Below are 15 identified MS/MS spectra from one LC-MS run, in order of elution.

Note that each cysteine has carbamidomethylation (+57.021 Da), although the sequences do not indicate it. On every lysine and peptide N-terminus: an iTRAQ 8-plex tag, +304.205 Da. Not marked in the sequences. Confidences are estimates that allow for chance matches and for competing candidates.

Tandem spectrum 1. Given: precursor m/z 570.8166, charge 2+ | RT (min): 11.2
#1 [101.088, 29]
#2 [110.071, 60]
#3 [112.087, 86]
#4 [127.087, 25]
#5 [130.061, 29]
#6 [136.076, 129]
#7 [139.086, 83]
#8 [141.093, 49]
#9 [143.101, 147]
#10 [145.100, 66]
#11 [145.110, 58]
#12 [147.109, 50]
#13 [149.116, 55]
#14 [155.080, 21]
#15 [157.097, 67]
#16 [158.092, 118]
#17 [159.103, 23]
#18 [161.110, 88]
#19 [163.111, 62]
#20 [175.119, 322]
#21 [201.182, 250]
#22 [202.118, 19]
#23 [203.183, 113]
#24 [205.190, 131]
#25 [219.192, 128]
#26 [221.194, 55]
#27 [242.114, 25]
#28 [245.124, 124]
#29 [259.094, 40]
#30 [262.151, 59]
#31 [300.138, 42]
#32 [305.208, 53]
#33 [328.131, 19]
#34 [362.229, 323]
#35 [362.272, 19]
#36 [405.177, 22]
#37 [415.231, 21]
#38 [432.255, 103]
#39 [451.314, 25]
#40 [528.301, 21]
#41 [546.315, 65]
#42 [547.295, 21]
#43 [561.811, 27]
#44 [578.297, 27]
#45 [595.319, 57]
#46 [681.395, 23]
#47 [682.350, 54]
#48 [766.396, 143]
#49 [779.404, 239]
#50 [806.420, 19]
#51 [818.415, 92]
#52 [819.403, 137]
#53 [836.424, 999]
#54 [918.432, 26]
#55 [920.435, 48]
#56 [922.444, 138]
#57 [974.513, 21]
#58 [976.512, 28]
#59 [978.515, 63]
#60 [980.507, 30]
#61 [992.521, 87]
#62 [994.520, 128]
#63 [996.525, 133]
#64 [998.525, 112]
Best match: GPSYGLSR
Certainty: 0.99
Theoretical neutral mass: 1139.6242 Da | Precursor error: -4.8 ppm | Residues whose order the peaks leave open: none
Fragment matches:
y1	175.119
y2	262.151
y4	432.255
y5	595.319
y6	682.350
y7	779.404
b1	362.229
b3	546.315
b5	766.396
y1-NH3	158.092
y2-NH3	245.124
y4-NH3	415.231
y5-NH3	578.297
b3-H2O	528.301
p-H2O^2	561.811
internal PSYG	405.177
imm. R-NH3	112.087
imm. Y	136.076

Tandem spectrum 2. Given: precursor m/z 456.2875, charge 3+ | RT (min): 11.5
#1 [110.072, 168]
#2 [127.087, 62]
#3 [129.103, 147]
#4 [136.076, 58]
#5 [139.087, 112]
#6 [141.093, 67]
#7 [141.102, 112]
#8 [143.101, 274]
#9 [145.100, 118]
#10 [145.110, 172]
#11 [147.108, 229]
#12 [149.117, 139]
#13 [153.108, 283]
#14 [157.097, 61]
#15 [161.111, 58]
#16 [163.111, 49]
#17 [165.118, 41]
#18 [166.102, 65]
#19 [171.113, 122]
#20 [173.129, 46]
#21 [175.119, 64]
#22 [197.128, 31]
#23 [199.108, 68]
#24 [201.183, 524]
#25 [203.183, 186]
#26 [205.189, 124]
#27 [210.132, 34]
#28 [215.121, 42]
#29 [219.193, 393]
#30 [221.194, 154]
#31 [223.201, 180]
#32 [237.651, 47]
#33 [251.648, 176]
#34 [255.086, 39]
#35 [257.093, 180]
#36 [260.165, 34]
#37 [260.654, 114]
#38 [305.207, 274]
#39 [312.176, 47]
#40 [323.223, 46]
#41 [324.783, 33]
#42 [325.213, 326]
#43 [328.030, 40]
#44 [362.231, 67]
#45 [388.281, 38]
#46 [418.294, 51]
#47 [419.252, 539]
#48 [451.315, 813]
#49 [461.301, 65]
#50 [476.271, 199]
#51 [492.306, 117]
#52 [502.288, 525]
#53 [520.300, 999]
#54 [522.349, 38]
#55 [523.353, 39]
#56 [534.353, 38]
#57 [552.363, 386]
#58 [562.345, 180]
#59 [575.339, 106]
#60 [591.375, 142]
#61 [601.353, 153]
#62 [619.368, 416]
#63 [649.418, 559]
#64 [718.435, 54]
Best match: NTVVPTK
Certainty: 0.99
Theoretical neutral mass: 1365.8441 Da | Precursor error: -2.5 ppm | From protein: Endoplasmic reticulum chaperone BIP (GRP78, B7U616) | Residues whose order the peaks leave open: none
Fragment matches:
y1	451.315
y2	552.363
y3	649.418
y3^2	325.213
b1	419.252
b2	520.300
b3	619.368
b4	718.435
y2-H2O	534.353
b2-H2O	502.288
b3-H2O	601.353
a2	492.306
a3	591.375
internal PT-CO	171.113
internal VP	197.128
internal PT	199.108

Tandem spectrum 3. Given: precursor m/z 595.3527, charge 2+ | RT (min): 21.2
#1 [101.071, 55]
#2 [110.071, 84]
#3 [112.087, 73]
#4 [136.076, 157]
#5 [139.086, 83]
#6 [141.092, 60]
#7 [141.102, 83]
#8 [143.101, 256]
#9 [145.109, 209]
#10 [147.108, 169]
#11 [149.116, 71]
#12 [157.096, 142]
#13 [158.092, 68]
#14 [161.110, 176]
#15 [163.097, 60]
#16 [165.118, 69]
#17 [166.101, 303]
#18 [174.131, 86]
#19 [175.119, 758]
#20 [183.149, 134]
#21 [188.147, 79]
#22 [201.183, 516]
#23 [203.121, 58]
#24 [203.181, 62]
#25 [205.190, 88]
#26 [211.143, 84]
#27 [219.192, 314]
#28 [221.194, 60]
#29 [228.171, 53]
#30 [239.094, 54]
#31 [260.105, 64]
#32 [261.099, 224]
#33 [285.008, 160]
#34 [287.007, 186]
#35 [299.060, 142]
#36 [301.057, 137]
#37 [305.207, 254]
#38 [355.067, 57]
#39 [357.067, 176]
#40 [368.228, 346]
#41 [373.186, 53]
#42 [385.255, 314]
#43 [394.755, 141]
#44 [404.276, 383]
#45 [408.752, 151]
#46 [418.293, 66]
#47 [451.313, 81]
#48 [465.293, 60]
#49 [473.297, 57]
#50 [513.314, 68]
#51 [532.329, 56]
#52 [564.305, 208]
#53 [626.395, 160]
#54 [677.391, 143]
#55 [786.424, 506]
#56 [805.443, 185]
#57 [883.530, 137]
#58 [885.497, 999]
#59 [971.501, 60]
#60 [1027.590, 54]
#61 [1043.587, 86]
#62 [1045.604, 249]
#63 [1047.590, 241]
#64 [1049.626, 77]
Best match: VCLQPIR
Certainty: 0.95
Theoretical neutral mass: 1188.6956 Da | Precursor error: -4.0 ppm | Residues whose order the peaks leave open: P5-I6
Fragment matches:
y1	175.119
y3	385.255
y4	513.314
y5	626.395
y6	786.424
b1	404.276
b2	564.305
b3	677.391
b4	805.443
y1-NH3	158.092
y3-NH3	368.228
b5-NH3	885.497
imm. Q	101.071
imm. R-NH3	112.087

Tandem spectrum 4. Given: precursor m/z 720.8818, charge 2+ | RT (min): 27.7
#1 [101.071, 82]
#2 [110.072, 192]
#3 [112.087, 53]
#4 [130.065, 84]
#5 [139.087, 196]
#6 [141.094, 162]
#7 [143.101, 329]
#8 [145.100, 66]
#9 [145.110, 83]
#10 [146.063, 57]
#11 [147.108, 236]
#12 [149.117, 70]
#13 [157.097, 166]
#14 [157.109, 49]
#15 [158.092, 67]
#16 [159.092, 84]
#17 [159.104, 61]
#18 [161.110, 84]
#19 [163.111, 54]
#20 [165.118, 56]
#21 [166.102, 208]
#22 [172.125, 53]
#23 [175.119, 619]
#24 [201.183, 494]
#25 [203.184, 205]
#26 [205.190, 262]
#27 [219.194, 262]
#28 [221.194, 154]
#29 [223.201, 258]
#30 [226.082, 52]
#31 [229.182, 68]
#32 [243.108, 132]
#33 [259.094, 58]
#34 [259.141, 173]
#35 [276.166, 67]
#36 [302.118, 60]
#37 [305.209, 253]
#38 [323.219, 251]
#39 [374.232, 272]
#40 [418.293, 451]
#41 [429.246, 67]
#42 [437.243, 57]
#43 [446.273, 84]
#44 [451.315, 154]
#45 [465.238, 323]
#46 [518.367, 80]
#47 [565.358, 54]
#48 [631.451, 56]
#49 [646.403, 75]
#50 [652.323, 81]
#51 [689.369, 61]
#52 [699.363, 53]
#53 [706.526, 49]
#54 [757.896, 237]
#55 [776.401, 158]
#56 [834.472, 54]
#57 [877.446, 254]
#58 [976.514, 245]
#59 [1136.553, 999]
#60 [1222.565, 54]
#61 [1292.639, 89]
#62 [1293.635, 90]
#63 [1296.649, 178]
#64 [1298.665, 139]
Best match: CVTSGWGLTR
Certainty: 0.99
Theoretical neutral mass: 1439.7498 Da | Precursor error: -0.5 ppm | From protein: Chymotrypsinogen (A0A219KQ15) | Residues whose order the peaks leave open: G5-W6, G7-L8
Fragment matches:
y1	175.119
y2	276.166
y4	446.273
y6	689.369
y7	776.401
y8	877.446
y9	976.514
b1	465.238
y1-H2O	157.109
y1-NH3	158.092
y2-NH3	259.141
y4-NH3	429.246
a1	437.243
imm. R-NH3	112.087
imm. W	159.092
intact tag	305.209

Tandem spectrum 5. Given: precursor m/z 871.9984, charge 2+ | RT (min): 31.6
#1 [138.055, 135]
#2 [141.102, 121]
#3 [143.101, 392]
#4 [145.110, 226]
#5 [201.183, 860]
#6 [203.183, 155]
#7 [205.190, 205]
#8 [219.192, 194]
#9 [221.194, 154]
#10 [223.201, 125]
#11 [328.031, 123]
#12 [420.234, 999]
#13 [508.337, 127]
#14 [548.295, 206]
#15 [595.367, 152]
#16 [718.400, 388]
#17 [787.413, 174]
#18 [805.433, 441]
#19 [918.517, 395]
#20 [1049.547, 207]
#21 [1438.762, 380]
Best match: DQGLSIMVSGK
Certainty: 0.99
Theoretical neutral mass: 1741.9858 Da | Precursor error: -2.0 ppm | Residues whose order the peaks leave open: G3-L4, G10-K11
Fragment matches:
y2	508.337
y3	595.367
b1	420.234
b2	548.295
b4	718.400
b5	805.433
b6	918.517
b7	1049.547
b5-H2O	787.413

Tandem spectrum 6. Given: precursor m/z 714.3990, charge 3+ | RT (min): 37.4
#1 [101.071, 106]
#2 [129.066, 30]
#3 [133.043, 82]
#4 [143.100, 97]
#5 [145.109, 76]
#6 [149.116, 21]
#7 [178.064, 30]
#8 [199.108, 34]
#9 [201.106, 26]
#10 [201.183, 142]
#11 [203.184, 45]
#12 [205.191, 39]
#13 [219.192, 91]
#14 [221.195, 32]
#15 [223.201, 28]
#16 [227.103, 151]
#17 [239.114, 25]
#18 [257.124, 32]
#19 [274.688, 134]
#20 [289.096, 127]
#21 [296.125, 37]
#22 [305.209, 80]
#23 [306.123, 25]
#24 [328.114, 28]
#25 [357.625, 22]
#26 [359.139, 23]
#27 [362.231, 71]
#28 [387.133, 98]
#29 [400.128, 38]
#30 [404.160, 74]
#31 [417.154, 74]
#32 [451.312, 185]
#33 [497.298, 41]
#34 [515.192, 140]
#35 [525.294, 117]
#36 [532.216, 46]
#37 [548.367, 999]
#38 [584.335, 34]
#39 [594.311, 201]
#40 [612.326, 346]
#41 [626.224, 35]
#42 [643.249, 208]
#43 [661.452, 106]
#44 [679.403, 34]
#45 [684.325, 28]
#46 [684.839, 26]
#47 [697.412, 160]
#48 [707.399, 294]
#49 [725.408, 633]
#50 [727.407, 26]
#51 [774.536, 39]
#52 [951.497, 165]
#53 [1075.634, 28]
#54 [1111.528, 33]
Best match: GYSIPECQQLLPK
Certainty: 0.99
Theoretical neutral mass: 2140.1812 Da | Precursor error: -2.8 ppm | From protein: Citrate synthase (CS, I3RLL2) | Residues whose order the peaks leave open: P5-E6
Fragment matches:
y1	451.312
y2	548.367
y2^2	274.688
y3	661.452
y4	774.536
b1	362.231
b2	525.294
b3	612.326
b4	725.408
b6	951.497
b7	1111.528
b3-H2O	594.311
b4-H2O	707.399
a2	497.298
a3	584.335
a4	697.412
internal PE-CO	199.108
internal PE	227.103
internal QQ	257.124
internal CQ	289.096
internal PEC	387.133
internal CQQ	417.154
internal PECQ	515.192
internal PECQQ	643.249
imm. Q	101.071
imm. C(cam)	133.043
intact tag	305.209

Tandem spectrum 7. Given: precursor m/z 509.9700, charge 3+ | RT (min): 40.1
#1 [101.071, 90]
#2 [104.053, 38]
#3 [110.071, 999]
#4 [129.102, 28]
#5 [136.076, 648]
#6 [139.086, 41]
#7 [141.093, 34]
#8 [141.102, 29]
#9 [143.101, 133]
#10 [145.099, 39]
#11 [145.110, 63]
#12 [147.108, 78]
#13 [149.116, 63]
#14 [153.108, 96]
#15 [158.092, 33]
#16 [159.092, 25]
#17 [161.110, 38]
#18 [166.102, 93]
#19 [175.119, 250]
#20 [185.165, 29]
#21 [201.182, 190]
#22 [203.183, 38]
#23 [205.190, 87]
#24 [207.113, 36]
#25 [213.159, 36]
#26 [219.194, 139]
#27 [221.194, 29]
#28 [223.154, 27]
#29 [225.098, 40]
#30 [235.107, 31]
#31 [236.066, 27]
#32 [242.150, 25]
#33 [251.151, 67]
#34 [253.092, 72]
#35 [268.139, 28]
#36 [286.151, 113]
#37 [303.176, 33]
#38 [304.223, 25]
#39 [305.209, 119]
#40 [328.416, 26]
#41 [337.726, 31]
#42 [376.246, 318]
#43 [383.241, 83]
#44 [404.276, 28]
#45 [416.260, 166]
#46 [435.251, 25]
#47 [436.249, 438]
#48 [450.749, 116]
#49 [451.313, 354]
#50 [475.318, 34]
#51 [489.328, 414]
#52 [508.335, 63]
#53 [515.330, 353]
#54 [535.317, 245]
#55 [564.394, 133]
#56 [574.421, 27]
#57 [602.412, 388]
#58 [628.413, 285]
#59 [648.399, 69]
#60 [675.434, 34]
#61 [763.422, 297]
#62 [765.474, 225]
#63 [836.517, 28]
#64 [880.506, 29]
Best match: MVLDHLVIQR
Certainty: 0.99
Theoretical neutral mass: 1526.8910 Da | Precursor error: -1.8 ppm | Residues whose order the peaks leave open: none
Fragment matches:
y1	175.119
y2	303.176
y3	416.260
y4	515.330
y5	628.413
y6	765.474
y6^2	383.241
y7	880.506
b1	436.249
b2	535.317
b3	648.399
b4	763.422
b5^2	450.749
y1-NH3	158.092
y2-NH3	286.151
internal VL-CO	185.165
internal VL	213.159
internal HL-CO	223.154
internal DH-CO	225.098
internal IQ	242.150
internal HL	251.151
internal DH	253.092
imm. Q	101.071
imm. M	104.053
imm. H	110.071

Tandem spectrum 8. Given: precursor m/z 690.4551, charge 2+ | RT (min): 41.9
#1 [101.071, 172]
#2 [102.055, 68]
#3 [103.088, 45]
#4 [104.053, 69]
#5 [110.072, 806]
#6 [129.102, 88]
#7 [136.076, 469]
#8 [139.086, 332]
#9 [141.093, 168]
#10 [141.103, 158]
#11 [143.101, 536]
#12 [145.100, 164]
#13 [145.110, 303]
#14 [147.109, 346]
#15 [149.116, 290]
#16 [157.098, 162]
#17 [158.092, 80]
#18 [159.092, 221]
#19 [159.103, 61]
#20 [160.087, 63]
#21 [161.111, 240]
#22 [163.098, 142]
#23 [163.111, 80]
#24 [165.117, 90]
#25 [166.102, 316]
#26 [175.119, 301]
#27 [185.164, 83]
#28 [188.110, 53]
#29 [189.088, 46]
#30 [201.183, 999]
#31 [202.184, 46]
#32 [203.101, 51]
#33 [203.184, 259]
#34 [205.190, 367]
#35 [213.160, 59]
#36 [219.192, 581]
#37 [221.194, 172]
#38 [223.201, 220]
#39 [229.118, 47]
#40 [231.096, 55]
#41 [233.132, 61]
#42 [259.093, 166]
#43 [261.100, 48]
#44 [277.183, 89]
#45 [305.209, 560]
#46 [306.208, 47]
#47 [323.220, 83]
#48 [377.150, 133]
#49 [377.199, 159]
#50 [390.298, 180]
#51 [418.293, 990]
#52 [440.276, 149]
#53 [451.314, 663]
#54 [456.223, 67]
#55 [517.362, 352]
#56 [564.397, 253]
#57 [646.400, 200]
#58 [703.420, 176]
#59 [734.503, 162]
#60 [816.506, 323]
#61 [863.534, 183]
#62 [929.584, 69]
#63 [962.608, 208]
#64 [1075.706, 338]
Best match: IVEGILK
Certainty: 0.98
Theoretical neutral mass: 1378.9009 Da | Precursor error: -3.8 ppm | Residues whose order the peaks leave open: none
Fragment matches:
y1	451.314
y2	564.397
y4	734.503
y5	863.534
y6	962.608
b1	418.293
b2	517.362
b3	646.400
b4	703.420
b5	816.506
b6	929.584
a1	390.298
imm. E	102.055
intact tag	305.209

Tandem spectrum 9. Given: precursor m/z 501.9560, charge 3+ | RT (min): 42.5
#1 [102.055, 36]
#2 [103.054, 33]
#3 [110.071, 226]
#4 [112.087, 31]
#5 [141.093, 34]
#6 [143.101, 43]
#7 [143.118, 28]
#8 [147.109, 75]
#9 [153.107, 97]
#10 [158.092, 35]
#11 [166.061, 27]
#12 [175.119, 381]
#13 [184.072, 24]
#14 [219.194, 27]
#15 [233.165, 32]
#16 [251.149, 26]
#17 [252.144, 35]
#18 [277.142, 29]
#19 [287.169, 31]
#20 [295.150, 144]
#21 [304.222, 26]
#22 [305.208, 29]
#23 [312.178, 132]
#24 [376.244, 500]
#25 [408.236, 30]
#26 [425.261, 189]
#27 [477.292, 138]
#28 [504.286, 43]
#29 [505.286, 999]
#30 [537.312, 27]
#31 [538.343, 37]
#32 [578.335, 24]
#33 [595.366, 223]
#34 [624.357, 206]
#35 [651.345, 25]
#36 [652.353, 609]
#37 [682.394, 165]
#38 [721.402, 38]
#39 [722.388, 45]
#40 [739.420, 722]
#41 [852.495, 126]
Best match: AEFLGSGLLHR
Certainty: 0.99
Theoretical neutral mass: 1502.8512 Da | Precursor error: -3.4 ppm | From protein: Long-chain-fatty-acid--CoA ligase (A0A5J6BAJ3) | Residues whose order the peaks leave open: none
Fragment matches:
y1	175.119
y2	312.178
y3	425.261
y4	538.343
y5	595.366
y6	682.394
y7	739.420
y8	852.495
b1	376.244
b2	505.286
b3	652.353
y1-NH3	158.092
y2-NH3	295.150
y3-NH3	408.236
y5-NH3	578.335
y7-H2O	721.402
y7-NH3	722.388
a2	477.292
a3	624.357
internal LH	251.149
imm. E	102.055
imm. H	110.071
imm. R-NH3	112.087

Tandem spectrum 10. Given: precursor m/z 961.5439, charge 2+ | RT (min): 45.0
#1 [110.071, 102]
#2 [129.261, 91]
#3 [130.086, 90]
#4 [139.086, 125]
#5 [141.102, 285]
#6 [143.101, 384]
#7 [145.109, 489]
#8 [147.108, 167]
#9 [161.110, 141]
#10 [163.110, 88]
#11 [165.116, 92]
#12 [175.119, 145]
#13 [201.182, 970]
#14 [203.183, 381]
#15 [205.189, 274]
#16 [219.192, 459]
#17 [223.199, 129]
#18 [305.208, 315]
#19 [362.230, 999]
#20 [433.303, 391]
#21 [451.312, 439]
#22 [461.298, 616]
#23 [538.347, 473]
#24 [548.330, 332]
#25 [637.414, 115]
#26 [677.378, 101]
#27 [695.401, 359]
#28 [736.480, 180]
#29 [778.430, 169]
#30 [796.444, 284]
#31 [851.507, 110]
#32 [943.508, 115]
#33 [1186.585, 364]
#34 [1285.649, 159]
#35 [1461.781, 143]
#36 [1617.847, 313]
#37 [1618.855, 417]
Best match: GVSFTFGADVVSK
Certainty: 0.99
Theoretical neutral mass: 1921.0770 Da | Precursor error: -2.0 ppm | From protein: Serine/threonine-protein phosphatase (ppp1c-beta, A0A6B9XWC4) | Residues whose order the peaks leave open: G7-A8
Fragment matches:
y1	451.312
y2	538.347
y3	637.414
y4	736.480
y5	851.507
y11	1461.781
b1	362.230
b2	461.298
b3	548.330
b4	695.401
b5	796.444
b6	943.508
b9	1186.585
b10	1285.649
b4-H2O	677.378
b5-H2O	778.430
a2	433.303
intact tag	305.208

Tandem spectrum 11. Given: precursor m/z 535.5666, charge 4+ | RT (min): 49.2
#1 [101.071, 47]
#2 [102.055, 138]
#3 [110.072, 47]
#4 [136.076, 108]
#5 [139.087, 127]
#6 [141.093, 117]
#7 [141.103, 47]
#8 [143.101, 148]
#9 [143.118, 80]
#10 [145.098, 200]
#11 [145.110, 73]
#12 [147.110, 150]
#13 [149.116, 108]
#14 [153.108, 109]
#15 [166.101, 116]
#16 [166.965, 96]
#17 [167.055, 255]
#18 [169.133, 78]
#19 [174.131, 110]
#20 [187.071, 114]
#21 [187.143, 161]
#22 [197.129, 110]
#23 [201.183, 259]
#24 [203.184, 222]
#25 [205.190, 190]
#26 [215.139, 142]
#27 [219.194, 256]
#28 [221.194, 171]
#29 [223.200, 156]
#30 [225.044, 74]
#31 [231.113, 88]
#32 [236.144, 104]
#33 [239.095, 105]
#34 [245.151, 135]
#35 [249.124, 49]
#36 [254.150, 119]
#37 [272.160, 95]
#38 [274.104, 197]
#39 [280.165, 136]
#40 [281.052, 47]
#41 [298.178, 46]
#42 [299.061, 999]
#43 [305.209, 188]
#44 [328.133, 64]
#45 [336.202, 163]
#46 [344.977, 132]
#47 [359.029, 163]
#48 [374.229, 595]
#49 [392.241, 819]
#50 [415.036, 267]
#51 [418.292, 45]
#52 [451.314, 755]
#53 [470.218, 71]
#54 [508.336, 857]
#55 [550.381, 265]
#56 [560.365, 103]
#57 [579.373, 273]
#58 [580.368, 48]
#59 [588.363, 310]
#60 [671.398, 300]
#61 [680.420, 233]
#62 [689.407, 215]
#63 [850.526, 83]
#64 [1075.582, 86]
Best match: SPVTLSGEITGLTAGK
Certainty: 0.99
Theoretical neutral mass: 2138.2408 Da | Precursor error: -1.6 ppm | From protein: Superoxide dismutase [Cu-Zn] (sod1, D5LGN8) | Residues whose order the peaks leave open: P2-V3, L5-E8, I9-T10, G11-L12
Fragment matches:
y1	451.314
y2	508.336
y3	579.373
y4	680.420
y6	850.526
b1	392.241
b3	588.363
b4	689.407
b8	1075.582
b4-H2O	671.398
a3	560.365
internal ITG-H2O	254.150
internal ITG	272.160
internal SGE	274.104
imm. E	102.055
intact tag	305.209

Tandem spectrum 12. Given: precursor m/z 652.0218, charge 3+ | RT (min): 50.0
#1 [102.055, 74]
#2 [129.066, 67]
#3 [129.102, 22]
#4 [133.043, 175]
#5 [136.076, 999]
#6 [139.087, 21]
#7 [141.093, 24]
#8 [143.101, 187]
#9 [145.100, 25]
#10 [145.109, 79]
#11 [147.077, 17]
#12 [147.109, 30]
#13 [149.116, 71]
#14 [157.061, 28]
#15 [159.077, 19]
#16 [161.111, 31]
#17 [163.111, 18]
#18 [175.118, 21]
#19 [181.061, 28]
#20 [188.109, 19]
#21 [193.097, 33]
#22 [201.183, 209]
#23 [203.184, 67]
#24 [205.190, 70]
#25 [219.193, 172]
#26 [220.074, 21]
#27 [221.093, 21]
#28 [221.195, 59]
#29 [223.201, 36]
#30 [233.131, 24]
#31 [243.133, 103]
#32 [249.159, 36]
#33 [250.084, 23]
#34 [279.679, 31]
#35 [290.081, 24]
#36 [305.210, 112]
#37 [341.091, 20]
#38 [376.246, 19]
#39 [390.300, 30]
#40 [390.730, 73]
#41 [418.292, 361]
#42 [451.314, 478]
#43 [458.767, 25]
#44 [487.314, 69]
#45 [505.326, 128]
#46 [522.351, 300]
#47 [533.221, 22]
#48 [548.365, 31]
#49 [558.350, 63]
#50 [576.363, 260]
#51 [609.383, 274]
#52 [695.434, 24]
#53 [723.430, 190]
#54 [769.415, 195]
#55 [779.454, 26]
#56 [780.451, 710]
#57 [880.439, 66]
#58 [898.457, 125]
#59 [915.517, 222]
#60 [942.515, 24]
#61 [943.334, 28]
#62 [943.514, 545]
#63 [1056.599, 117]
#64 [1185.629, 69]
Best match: ISAFGYLECSAK
Certainty: 0.99
Theoretical neutral mass: 1953.0491 Da | Precursor error: -2.8 ppm | Residues whose order the peaks leave open: none
Fragment matches:
y1	451.314
y2	522.351
y3	609.383
y4	769.415
y5	898.457
b1	418.292
b2	505.326
b3	576.363
b4	723.430
b5	780.451
b6	943.514
b7	1056.599
b8	1185.629
y5-H2O	880.439
b2-H2O	487.314
b3-H2O	558.350
a1	390.300
a3	548.365
a4	695.434
a6	915.517
internal SA	159.077
internal GY-CO	193.097
internal GY	221.093
internal LE	243.133
internal EC	290.081
imm. E	102.055
imm. C(cam)	133.043
imm. Y	136.076
intact tag	305.210

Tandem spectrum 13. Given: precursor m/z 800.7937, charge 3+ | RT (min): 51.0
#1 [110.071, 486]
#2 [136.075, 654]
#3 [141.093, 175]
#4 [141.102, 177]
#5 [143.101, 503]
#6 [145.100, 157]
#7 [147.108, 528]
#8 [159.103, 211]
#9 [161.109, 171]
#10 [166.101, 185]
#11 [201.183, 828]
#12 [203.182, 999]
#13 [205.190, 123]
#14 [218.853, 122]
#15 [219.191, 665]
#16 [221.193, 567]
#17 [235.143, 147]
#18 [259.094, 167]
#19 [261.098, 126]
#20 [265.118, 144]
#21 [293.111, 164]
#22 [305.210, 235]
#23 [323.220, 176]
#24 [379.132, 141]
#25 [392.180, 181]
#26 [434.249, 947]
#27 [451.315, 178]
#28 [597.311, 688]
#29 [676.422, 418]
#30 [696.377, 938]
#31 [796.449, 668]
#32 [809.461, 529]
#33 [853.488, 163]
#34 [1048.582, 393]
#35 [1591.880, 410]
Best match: EYVLPSFEVSLRPQK
Certainty: 0.90
Theoretical neutral mass: 2399.3674 Da | Precursor error: -3.4 ppm | From protein: Putative complement component c3 (C3.4, A0A3S5HYM4) | Residues whose order the peaks leave open: P5-R12, P13-Q14
Fragment matches:
y1	451.315
y3	676.422
y11	1591.880
y11^2	796.449
b1	434.249
b2	597.311
b3	696.377
b4	809.461
imm. Y	136.075
intact tag	305.210

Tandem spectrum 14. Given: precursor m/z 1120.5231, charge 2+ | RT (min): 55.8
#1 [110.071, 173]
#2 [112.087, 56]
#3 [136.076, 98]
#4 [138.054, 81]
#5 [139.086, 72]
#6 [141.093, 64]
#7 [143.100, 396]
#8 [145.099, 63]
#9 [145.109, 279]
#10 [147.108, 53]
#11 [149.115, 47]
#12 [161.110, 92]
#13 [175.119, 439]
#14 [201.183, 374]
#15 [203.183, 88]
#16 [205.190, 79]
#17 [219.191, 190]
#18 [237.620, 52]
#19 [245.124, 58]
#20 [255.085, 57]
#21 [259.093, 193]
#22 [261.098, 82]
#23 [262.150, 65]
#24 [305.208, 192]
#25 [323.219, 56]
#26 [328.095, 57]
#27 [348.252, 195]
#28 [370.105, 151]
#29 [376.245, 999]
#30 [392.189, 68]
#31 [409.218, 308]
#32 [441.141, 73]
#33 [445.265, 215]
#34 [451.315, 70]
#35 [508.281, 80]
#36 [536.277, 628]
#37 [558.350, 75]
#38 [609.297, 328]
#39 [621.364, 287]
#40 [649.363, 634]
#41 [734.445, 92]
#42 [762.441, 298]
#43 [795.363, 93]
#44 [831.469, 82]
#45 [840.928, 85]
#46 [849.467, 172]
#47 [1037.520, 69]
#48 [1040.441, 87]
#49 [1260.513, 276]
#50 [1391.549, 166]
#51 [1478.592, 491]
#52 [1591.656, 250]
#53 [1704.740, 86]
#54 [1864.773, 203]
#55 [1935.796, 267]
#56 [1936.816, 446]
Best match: ACLISMGYNM(+15.99)GEAEFAR
Certainty: 0.99
Theoretical neutral mass: 2239.0379 Da | Precursor error: -2.8 ppm | Residues whose order the peaks leave open: N9-A16
Fragment matches:
y1	175.119
y9	1040.441
y11	1260.513
y12	1391.549
y13	1478.592
y14	1591.656
y15	1704.740
y16	1864.773
b1	376.245
b2	536.277
b3	649.363
b4	762.441
b5	849.467
b7	1037.520
b5-H2O	831.469
a1	348.252
a2	508.281
a3	621.364
a4	734.445
imm. R-NH3	112.087
imm. Y	136.076
intact tag	305.208

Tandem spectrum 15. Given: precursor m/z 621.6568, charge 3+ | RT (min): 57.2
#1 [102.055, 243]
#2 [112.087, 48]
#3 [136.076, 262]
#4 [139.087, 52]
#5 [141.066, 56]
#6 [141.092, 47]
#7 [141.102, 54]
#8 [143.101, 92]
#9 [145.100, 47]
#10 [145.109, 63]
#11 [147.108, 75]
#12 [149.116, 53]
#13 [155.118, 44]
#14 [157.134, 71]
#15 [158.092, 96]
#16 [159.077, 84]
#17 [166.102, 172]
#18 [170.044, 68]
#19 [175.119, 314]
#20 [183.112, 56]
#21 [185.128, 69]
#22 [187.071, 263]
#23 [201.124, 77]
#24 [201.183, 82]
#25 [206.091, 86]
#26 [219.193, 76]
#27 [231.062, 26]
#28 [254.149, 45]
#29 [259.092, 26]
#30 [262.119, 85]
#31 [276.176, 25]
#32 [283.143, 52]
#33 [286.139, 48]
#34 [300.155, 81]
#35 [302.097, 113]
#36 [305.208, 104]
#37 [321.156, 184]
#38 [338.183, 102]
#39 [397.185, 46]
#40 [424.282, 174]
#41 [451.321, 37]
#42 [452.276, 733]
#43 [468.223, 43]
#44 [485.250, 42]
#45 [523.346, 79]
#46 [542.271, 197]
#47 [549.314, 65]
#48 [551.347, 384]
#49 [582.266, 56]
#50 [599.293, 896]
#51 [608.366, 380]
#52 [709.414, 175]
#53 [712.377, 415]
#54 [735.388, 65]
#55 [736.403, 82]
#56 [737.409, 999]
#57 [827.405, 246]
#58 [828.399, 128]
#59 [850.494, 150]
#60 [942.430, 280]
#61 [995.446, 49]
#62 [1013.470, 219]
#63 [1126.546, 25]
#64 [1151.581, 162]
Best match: FVGELADDLGGFYR
Certainty: 0.99
Theoretical neutral mass: 1861.9517 Da | Precursor error: -1.7 ppm | From protein: Aminopeptidase (G8FZR0) | Residues whose order the peaks leave open: none
Fragment matches:
y1	175.119
y2	338.183
y3	485.250
y4	542.271
y5	599.293
y5^2	300.155
y6	712.377
y7	827.405
y8	942.430
y9	1013.470
y10	1126.546
b1	452.276
b2	551.347
b3	608.366
b4	737.409
b5	850.494
b8	1151.581
y1-NH3	158.092
y2-NH3	321.156
y3-NH3	468.223
y5-NH3	582.266
y9-H2O	995.446
a1	424.282
a2	523.346
a4	709.414
internal LA-CO	157.134
internal GE-CO	159.077
internal LA	185.128
internal GE	187.071
internal DD	231.062
internal GGF	262.119
internal VGE	286.139
internal ADD	302.097
imm. E	102.055
imm. R-NH3	112.087
imm. Y	136.076

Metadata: Proteins were digested with trypsin. Tandem mass spectra were obtained on Q Exactive.